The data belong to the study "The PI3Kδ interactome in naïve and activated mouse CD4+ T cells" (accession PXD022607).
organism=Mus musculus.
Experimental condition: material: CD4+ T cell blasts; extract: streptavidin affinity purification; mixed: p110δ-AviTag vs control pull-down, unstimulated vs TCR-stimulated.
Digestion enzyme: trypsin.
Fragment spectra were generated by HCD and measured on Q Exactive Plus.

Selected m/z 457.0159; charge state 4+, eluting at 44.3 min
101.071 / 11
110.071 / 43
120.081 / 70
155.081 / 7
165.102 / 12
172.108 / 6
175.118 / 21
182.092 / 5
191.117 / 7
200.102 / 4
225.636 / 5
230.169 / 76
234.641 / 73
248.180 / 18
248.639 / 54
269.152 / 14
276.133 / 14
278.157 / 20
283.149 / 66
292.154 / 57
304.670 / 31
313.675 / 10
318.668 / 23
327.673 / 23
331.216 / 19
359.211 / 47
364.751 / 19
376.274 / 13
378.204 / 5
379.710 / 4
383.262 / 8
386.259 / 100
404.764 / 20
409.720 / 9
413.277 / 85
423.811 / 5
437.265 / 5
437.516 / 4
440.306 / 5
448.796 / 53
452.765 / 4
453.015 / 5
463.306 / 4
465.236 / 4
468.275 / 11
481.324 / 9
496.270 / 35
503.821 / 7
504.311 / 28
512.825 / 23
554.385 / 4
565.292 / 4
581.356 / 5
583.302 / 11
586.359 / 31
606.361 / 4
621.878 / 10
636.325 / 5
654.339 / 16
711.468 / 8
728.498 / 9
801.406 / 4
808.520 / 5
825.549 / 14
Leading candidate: (tmt)-EHSAFQAPPVK(tmt)R, 99%
Modified residues: a TMT 6/10/11-plex tag on the N-terminus and a TMT 6/10/11-plex tag on K11
Calculated monoisotopic mass: 1824.0412 Da
Precursor error: -3.7 ppm
Share of listed intensity explained: 70%
Bonds covered: 9 of 11
Source protein: Translocating chain-associated membrane protein 1 (Tram1, Q91V04)
Precursor neutral mass: 1824.034 Da
Order not shown by the fragments: P9-K11
Fragment annotation: 175.118 [y1], 728.498 [y4], 364.751 [y4++], 825.549 [y5], 413.277 [y5++], 448.796 [y6++], 512.825 [y7++], 586.359 [y8++], 621.878 [y9++], 359.211 [b1], 496.270 [b2], 248.639 [b2++], 583.302 [b3], 292.154 [b3++], 654.339 [b4], 327.673 [b4++], 801.406 [b5], 465.236 [b6++], 711.468 [y4-NH3], 808.520 [y5-NH3], 404.764 [y5-NH3++], 504.311 [y7-NH3++], 565.292 [b3-H2O], 283.149 [b3-H2O++], 636.325 [b4-H2O], 318.668 [b4-H2O++], 331.216 [a1], 468.275 [a2], 172.108 [internal-QA-CO], 200.102 [internal-QA], 276.133 [internal-FQ], 554.385 [internal-PVK(tmt)], 101.071 [imm(Q)], 110.071 [imm(H)], 120.081 [imm(F)], 230.169 [cleaved tag]